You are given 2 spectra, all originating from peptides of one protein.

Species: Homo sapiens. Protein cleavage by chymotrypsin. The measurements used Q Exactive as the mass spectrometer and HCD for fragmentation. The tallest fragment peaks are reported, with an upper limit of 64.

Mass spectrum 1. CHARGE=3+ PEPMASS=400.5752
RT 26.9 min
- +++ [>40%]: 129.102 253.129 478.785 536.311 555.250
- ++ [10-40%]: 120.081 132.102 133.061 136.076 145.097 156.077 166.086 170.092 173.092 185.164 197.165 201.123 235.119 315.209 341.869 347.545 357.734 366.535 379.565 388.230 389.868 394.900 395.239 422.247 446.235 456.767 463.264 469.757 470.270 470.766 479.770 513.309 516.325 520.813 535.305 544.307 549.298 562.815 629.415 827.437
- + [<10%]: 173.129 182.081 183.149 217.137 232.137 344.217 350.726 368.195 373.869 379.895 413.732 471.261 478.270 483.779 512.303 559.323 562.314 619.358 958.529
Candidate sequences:
* KLDEARKNLL | almost certain
Fragment annotation: y1 132.10, b4-NH3(2+) 235.12, y6(2+) 357.73, p-NH3(3+) 394.90, b8-NH3(2+) 469.76, y8-H2O(2+) 470.77, y8-NH3(2+) 471.26, b8(2+) 478.27, y8(2+) 479.77, y9(2+) 536.31, y8 958.53

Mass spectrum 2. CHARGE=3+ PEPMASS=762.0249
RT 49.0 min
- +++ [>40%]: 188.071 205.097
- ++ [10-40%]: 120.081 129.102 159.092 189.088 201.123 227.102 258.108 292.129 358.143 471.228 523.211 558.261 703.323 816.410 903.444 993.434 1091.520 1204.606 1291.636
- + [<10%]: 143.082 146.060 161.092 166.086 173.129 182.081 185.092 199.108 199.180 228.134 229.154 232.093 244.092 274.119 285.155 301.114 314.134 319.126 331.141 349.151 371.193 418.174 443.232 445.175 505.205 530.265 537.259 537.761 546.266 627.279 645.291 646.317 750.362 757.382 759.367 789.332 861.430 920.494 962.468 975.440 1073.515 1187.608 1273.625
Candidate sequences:
* STSISKQETELSPEMISSGSW | almost certain
Fragment annotation: imm. W 159.09, a2 161.09, int. SI-CO 173.13, int. SP 185.09, b2 189.09, int. PE-CO 199.11, int. SI 201.12, y1 205.10, int. PE 227.10, int. SSG 232.09, b3-H2O 258.11, y2-H2O 274.12, y2 292.13, int. SPE 314.13, int. SSGS 319.13, y3-H2O 331.14, y3 349.15, int. PEM 358.14, b4-H2O 371.19, y4-H2O 418.17, int. SPEM 445.18, int. PEMI 471.23, y5-H2O 505.21, y5 523.21, b10-H2O(2+) 537.26, b10-H2O(2+) 13C 537.76, b10(2+) 546.27, int. PEMIS 558.26, int. PEMISS 645.29, b12(2+) 646.32, b14-H2O(2+) 750.36, b14(2+) 759.37, b8 861.43, y9 993.43, b10-H2O 1073.52, b10 1091.52, b11 1204.61, b12-H2O 1273.63, b12 1291.64

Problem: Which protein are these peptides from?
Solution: Phenylalanine--tRNA ligase alpha subunit (FARSA, Q9Y285).

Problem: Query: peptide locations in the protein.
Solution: STSISKQETELSPEMISSGSW (182-202), KLDEARKNLL (315-324).

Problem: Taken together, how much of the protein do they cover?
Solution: They account for 31 of the protein's 508 residues (6%).